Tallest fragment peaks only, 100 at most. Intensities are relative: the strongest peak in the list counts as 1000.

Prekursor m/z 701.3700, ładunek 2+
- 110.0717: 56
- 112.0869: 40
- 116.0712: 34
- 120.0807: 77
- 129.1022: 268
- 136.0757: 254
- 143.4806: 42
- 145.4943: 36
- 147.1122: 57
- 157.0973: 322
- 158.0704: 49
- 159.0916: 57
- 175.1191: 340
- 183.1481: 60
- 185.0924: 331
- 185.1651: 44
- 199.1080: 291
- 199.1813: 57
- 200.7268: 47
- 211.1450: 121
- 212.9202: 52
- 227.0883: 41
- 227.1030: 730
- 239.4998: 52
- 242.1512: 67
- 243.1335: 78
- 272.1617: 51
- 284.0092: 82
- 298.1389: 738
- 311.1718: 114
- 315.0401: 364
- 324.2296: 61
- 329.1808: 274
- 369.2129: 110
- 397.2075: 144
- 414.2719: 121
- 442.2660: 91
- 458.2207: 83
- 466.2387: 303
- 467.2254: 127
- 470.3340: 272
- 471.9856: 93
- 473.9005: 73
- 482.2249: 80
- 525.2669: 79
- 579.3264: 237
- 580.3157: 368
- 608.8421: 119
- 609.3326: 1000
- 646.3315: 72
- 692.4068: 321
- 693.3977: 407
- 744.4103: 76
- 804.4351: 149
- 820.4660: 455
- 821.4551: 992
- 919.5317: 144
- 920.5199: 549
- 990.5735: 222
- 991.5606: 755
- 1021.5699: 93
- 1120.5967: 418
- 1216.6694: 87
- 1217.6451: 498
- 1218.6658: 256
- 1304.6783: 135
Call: PSPEAVQ(deam)ILYQR
Estimated probability: 70%
Runners-up: PSPEAVQILYQ(deam)R (25%)
Too few site-determining ions to place the modification firmly.
Precursor neutral mass: 1400.725 Da
Interpreted peaks under the best match: 609.3326 [y10 2+]; 821.4551 [y6]; 991.5606 [y8]; 298.1389 [PEA internal]; 227.1030 [PE internal]; 920.5199 [y7]; 1217.6451 [y10]; 1120.5967 [y9]; 175.1191 [y1]; 185.0924 [b2]; 157.0973 [a2]; 692.4068 [y5]; 466.2387 [y3]; 199.1080 [PE-CO internal]; 136.0757 [imm. Y]; 579.3264 [y4]; 804.4351 [y6-NH3]; 397.2075 [PEAV internal]; 1304.6783 [y11]; 482.2249 [b5]; 243.1335 [Q(deam)I internal]; 112.0869 [imm. R-NH3]

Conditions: The sample was taken from Homo sapiens. Ions fragmented via HCD.